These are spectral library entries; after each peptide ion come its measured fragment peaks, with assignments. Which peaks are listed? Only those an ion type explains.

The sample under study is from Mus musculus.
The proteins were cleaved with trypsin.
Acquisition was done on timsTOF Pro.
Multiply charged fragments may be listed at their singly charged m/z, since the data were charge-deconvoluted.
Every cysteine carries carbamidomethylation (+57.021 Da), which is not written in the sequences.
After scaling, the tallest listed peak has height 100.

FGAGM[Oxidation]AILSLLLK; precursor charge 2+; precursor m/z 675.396
373.277 4 "y_3"
427.289 5 "y_8-NH3++"
480.187 10 "b_5"
551.227 6 "b_6"
573.393 16 "y_5"
664.309 7 "b_7"
686.478 44 "y_6"
799.564 23 "y_7"
870.601 44 "y_8"
1010.658 9 "y_10-CH4SO"
1017.635 5 "y_9"
1074.654 28 "y_10"
1202.711 8 "y_12"
1349.783 100 "prec"
How sure: very high

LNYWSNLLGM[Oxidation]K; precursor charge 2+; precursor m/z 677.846
211.107 3 "b_2-NH3"
228.134 13 "b_2"
294.147 6 "y_2"
351.169 17 "y_3"
374.170 3 "b_3-NH3"
391.196 23 "b_3"
428.248 4 "internal SNLL"
464.191 6 "internal NYW"
464.250 17 "y_4"
560.252 4 "b_4-NH3"
577.276 6 "b_4"
577.341 6 "y_5"
627.383 10 "y_6-CH4SO"
664.306 5 "b_5"
714.414 35 "y_7-CH4SO"
778.348 3 "b_6"
778.411 100 "y_7"
874.409 4 "b_7-NH3"
900.492 28 "y_8-CH4SO"
964.490 62 "y_8"
1063.553 17 "y_9-CH4SO"
1127.556 33 "y_9"
1241.595 5 "y_10"
How sure: very high

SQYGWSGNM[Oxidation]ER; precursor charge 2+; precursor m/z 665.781
216.096 4 "b_2"
349.149 5 "internal QYG"
379.159 10 "b_3"
407.170 8 "internal YGW"
436.181 9 "b_4"
439.180 4 "y_7-H2O++"
565.240 7 "y_4"
594.265 12 "a_5"
622.260 40 "b_5"
645.292 25 "y_6-CH4SO"
691.279 5 "b_6-H2O"
709.291 100 "b_6"
831.368 6 "y_7-CH4SO"
888.395 13 "y_8-CH4SO"
895.370 37 "y_7"
952.393 75 "y_8"
1051.453 20 "y_9-CH4SO"
1097.435 8 "y_9-H2O"
1115.455 73 "y_9"
How sure: very high

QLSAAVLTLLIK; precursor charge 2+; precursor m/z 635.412
214.153 8 "a_2"
225.124 3 "b_2-NH3"
227.176 4 "internal LL"
260.197 6 "y_2"
312.153 19 "b_3-NH3"
329.178 9 "b_3"
373.279 14 "y_3"
383.191 36 "b_4-NH3"
427.289 4 "y_8-NH3++"
454.229 37 "b_5-NH3"
486.365 17 "y_4"
553.296 11 "b_6-NH3"
587.411 42 "y_5"
665.394 10 "b_7-H2O"
700.495 100 "y_6"
766.449 12 "b_8-H2O"
799.565 90 "y_7"
852.593 3 "y_8-H2O"
870.600 64 "y_8"
879.529 21 "b_9-H2O"
941.638 42 "y_9"
992.609 5 "b_10-H2O"
1028.668 85 "y_10"
1141.750 4 "y_11"
How sure: very high